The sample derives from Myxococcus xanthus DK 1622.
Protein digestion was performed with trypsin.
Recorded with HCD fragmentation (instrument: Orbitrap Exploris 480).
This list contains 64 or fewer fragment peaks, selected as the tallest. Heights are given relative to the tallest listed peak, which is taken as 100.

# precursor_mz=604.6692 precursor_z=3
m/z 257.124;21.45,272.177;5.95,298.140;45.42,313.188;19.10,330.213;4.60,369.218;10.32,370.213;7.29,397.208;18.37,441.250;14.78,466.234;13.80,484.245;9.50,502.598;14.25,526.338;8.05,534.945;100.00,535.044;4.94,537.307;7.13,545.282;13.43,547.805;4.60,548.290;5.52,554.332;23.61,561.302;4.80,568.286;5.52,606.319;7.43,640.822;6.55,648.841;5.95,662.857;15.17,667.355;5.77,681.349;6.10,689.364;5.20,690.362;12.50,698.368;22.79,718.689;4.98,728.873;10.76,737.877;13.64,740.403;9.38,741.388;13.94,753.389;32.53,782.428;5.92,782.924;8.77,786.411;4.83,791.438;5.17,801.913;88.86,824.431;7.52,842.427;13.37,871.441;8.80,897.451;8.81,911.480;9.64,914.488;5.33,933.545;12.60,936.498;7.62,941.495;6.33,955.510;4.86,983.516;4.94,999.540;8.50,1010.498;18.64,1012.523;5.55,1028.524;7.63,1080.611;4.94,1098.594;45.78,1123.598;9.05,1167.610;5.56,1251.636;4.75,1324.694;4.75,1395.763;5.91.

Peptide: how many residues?
The peptide is 17 residues long.

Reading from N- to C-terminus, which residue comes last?
Residue: leucine or isoleucine (L/I).

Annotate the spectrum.
313.188 b3, 441.250 b4, 554.332 b5, 740.403 b7, 871.441 b8, 999.540 b9, 1098.594 b10, 1324.694 b12, 662.857 b12²⁺, 1395.763 b13, 698.368 b13²⁺, 791.438 b15²⁺, 537.307 b5-NH3, 1080.611 b10-H2O, 689.364 b13-H2O²⁺, 782.428 b15-H2O²⁺, 782.924 b15-NH3²⁺, 526.338 a5, 298.140 internal PEA, 370.213 internal IQQ, 397.208 internal VPEA, 484.245 internal PEAVS

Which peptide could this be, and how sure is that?
AIQQLGEMKVPEAVSVL - 0.99